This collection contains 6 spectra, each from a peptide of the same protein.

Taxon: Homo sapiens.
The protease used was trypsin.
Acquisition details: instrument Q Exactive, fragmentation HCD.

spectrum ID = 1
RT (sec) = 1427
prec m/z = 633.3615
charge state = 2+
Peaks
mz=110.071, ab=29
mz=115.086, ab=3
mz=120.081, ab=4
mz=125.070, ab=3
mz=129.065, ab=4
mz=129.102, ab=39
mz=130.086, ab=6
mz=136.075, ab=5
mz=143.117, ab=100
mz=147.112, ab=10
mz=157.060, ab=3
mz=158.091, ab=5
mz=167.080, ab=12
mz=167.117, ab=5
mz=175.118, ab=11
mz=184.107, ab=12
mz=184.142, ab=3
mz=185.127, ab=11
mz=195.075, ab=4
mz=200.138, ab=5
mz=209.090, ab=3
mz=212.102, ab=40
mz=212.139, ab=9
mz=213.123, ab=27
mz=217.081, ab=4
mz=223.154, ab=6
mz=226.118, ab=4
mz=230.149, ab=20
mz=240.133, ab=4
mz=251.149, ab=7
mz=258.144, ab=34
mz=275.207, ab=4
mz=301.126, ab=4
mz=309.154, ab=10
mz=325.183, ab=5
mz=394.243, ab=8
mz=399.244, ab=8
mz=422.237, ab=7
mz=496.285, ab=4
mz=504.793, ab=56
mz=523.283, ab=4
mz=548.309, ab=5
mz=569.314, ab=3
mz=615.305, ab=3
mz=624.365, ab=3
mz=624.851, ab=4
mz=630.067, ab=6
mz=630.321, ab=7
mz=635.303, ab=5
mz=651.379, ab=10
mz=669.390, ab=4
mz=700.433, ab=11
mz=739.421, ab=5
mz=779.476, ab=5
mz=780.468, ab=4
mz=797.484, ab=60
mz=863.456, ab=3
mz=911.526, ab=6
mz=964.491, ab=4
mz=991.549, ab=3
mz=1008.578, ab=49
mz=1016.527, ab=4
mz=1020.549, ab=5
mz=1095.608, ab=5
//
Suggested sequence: (cam)-LSPNPPNLTKK 85%
Explained peaks: 129.102 -> y1-18, 130.086 -> y1-17, 143.117 -> a1, 147.112 -> y1, 184.107 -> int. PN-28, 212.102 -> int. PN, 230.149 -> a2, 240.133 -> b2-18, 258.144 -> b2, 275.207 -> y2, 309.154 -> int. PNP, 325.183 -> int. PNL, 399.244 -> y7^2, 422.237 -> int. PPNL, 496.285 -> y9-17^2, 504.793 -> y9^2, 523.283 -> int. PPNLT, 548.309 -> y10^2, 624.851 -> p-17^2, 651.379 -> int. PPNLTK, 700.433 -> y6, 779.476 -> y7-18, 797.484 -> y7, 911.526 -> y8, 991.549 -> y9-17, 1008.578 -> y9, 1095.608 -> y10

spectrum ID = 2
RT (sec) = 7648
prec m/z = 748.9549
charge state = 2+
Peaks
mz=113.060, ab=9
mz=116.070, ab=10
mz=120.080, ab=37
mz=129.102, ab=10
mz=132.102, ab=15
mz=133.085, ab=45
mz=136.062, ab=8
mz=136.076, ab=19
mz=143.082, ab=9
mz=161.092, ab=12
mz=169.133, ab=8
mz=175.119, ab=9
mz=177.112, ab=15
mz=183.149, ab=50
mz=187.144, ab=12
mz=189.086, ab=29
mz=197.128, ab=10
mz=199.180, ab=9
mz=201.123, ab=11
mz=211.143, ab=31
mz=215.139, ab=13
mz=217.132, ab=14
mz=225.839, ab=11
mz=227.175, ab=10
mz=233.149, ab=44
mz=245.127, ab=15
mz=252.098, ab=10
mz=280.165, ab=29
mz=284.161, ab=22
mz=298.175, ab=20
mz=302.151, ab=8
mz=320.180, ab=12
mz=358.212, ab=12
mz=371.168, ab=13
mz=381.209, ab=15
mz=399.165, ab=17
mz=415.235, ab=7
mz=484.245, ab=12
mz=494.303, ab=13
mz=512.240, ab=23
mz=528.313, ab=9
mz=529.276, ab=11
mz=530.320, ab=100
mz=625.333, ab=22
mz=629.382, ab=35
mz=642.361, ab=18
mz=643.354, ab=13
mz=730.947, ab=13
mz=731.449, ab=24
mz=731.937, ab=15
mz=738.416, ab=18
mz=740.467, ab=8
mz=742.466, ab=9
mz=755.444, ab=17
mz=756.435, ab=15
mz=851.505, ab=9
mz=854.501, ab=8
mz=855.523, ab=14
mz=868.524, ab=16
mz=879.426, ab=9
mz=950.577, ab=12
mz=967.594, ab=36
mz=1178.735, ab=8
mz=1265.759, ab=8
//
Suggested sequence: INGPFLIIVPLSTL 99%
Explained peaks: 120.080 -> Imm-F, 132.102 -> y1, 215.139 -> y2-18, 233.149 -> y2, 280.165 -> int. PLS-18, 298.175 -> int. PLS, 302.151 -> int. GPF, 320.180 -> y3, 358.212 -> int. PFL, 415.235 -> int. GPFL, 512.240 -> b5-17, 529.276 -> b5, 530.320 -> y5, 625.333 -> b6-17, 629.382 -> y6, 642.361 -> b6, 738.416 -> b7-17, 742.466 -> y7, 755.444 -> b7, 851.505 -> b8-17, 868.524 -> b8, 950.577 -> b9-17, 967.594 -> b9

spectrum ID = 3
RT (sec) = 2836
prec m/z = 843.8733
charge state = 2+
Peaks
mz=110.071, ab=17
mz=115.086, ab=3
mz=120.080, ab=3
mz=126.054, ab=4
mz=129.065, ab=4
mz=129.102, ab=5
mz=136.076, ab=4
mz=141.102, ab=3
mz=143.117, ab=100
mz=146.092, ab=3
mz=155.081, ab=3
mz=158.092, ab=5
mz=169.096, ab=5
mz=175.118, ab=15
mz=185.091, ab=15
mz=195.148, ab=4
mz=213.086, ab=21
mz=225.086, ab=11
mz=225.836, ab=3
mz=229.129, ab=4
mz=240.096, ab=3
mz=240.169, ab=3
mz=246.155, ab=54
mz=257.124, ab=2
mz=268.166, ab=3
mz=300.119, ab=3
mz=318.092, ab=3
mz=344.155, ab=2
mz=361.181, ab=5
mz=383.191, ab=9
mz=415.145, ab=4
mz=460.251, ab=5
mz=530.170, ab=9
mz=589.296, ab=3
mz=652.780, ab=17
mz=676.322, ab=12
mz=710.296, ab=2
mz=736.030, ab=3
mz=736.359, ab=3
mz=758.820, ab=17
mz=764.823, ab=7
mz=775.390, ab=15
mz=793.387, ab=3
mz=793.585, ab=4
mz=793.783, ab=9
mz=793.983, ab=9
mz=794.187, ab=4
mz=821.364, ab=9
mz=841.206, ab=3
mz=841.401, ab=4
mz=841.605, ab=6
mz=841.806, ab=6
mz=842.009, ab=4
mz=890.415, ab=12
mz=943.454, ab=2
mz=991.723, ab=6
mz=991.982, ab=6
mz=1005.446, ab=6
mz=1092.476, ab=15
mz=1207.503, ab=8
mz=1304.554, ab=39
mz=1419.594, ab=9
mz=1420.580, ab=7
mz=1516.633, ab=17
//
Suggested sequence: (cam)-IPDPDSDDVSEVDAR 85%
Explained peaks: 143.117 -> a1, 158.092 -> y1-17, 175.118 -> y1, 185.091 -> int. PD-28, 213.086 -> int. PD, 229.129 -> y2-17, 240.169 -> a2, 246.155 -> y2, 268.166 -> b2, 300.119 -> int. PDS, 318.092 -> int. DSD, 344.155 -> y3-17, 361.181 -> y3, 383.191 -> b3, 415.145 -> int. DPDS, 460.251 -> y4, 530.170 -> int. PDSDD, 589.296 -> y5, 652.780 -> y12^2, 676.322 -> y6, 710.296 -> y13^2, 758.820 -> y14^2, 775.390 -> y7, 890.415 -> y8, 1005.446 -> y9, 1092.476 -> y10, 1207.503 -> y11, 1304.554 -> y12, 1419.594 -> y13, 1516.633 -> y14

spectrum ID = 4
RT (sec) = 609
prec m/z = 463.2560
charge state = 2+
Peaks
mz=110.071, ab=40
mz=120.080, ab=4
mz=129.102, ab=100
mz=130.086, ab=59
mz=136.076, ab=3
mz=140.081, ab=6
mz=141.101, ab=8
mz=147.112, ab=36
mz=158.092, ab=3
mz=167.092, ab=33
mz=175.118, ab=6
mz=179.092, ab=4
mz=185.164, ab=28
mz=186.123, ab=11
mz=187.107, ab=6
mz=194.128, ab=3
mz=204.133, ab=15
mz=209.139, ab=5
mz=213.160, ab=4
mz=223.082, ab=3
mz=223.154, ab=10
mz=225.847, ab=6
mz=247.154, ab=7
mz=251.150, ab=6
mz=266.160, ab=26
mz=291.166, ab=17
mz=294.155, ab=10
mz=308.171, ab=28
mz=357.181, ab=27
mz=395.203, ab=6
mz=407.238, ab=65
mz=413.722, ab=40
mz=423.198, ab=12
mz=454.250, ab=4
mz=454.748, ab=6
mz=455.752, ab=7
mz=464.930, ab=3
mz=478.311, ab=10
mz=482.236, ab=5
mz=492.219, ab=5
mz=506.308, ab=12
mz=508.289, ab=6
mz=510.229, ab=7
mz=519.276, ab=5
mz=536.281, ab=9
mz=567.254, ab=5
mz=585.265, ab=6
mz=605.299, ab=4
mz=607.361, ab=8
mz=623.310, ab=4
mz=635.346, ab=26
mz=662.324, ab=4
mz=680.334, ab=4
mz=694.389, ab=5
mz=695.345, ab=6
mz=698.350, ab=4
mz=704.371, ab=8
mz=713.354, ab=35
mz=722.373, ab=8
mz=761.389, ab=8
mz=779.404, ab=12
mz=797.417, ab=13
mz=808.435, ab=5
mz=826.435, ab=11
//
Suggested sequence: VIH(cam)VESGK 90%
Explained peaks: 110.071 -> Imm-H, 129.102 -> y1-18, 130.086 -> y1-17, 147.112 -> y1, 185.164 -> a2, 186.123 -> y2-18, 187.107 -> y2-17, 204.133 -> y2, 213.160 -> b2, 266.160 -> int. H(cam)V-28, 291.166 -> y3, 294.155 -> int. H(cam)V, 308.171 -> int. IH(cam), 357.181 -> y6^2, 407.238 -> b3, 413.722 -> y7^2, 423.198 -> int. H(cam)VE, 454.250 -> p-18^2, 454.748 -> p-17^2, 478.311 -> a4, 506.308 -> b4, 510.229 -> int. H(cam)VES, 519.276 -> y5, 536.281 -> int. IH(cam)VE, 635.346 -> b5, 694.389 -> a6, 695.345 -> y6-18, 704.371 -> b6-18, 713.354 -> y6, 722.373 -> b6, 761.389 -> b7-18, 779.404 -> b7, 808.435 -> y7-18, 826.435 -> y7

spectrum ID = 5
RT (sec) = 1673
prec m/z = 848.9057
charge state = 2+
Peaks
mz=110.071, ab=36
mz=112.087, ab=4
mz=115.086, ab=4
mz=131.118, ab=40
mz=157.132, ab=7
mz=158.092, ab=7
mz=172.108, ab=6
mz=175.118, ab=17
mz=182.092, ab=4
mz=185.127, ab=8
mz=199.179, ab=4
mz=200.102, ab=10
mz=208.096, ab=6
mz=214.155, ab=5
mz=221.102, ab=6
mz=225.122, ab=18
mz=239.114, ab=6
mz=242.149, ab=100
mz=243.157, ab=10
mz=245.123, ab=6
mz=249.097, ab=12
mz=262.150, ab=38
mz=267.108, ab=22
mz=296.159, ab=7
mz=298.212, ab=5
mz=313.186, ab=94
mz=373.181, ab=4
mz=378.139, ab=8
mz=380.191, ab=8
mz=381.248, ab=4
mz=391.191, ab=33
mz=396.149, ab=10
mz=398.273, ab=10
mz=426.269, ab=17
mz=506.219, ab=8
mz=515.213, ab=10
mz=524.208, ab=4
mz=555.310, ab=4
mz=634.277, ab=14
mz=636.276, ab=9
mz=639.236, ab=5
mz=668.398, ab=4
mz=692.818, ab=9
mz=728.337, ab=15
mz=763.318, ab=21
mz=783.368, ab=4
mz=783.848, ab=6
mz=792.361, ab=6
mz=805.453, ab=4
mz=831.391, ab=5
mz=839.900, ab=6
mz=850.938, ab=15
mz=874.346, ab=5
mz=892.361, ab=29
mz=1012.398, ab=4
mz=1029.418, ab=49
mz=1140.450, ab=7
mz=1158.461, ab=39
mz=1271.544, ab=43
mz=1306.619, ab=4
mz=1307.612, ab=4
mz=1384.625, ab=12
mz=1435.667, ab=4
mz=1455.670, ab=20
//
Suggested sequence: LQAILEHEEQDESR 99%
Explained peaks: 110.071 -> Imm-H, 112.087 -> Imm-R-17, 157.132 -> int. AI-28, 158.092 -> y1-17, 172.108 -> int. QA-28, 175.118 -> y1, 185.127 -> int. AI, 200.102 -> int. QA, 214.155 -> a2, 225.122 -> b2-17, 239.114 -> int. EH-28, 242.149 -> b2, 245.123 -> y2-17, 249.097 -> int. EH-18, 262.150 -> y2, 267.108 -> int. EH, 296.159 -> b3-17, 298.212 -> int. AIL, 313.186 -> b3, 373.181 -> y3-18, 378.139 -> int. EHE-18, 380.191 -> int. LEH, 391.191 -> y3, 396.149 -> int. EHE, 398.273 -> a4, 426.269 -> b4, 506.219 -> y4, 515.213 -> y8^2, 524.208 -> int. HEEQ, 634.277 -> y5, 636.276 -> y10^2, 668.398 -> b6, 692.818 -> y11^2, 728.337 -> y12^2, 763.318 -> y6, 783.368 -> y13-18^2, 783.848 -> y13-17^2, 792.361 -> y13^2, 805.453 -> b7, 839.900 -> p-18^2, 874.346 -> y7-18, 892.361 -> y7, 1012.398 -> y8-17, 1029.418 -> y8, 1140.450 -> y9-18, 1158.461 -> y9, 1271.544 -> y10, 1306.619 -> b11, 1307.612 -> b11 M+1, 1384.625 -> y11, 1435.667 -> b12, 1455.670 -> y12

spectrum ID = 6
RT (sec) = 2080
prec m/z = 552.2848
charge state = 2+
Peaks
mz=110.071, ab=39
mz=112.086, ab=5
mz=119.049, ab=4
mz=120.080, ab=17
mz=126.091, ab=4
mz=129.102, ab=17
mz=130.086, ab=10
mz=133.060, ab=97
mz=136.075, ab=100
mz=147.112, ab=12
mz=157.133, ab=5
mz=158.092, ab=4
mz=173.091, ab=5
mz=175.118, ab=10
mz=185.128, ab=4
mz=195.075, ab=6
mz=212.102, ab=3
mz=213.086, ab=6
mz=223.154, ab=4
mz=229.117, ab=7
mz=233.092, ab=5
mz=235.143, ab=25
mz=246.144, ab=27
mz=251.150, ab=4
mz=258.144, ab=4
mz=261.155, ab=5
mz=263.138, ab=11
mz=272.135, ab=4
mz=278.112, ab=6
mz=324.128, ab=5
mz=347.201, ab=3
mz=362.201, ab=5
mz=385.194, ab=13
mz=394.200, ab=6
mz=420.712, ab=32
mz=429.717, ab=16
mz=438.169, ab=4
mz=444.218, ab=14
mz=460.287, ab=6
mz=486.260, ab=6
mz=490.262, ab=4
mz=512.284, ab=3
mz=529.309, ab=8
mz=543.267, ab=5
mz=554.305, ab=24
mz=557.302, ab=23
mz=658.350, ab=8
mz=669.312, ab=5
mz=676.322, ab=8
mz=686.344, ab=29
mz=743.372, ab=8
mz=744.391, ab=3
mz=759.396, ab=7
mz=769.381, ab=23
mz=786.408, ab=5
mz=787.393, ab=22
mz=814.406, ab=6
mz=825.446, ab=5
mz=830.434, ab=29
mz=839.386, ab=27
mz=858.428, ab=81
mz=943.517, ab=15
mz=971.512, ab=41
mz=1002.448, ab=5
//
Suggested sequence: RDTALETALN 99%
Explained peaks: 112.086 -> Imm-R-17, 133.060 -> y1, 157.133 -> int. AL-28, 173.091 -> int. TA, 185.128 -> int. AL, 229.117 -> y2-17, 246.144 -> y2, 272.135 -> b2, 385.194 -> b7-18^2, 394.200 -> b7^2, 420.712 -> b8-18^2, 429.717 -> b8^2, 444.218 -> b4, 486.260 -> b9^2, 529.309 -> a5, 557.302 -> b5, 658.350 -> a6, 669.312 -> b6-17, 686.344 -> b6, 759.396 -> a7, 769.381 -> b7-18, 787.393 -> b7, 830.434 -> a8, 858.428 -> b8, 943.517 -> a9, 971.512 -> b9

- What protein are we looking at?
  SWI/SNF-related matrix-associated actin-dependent regulator of chromatin subfamily A member 4 (SMARCA4, P51532).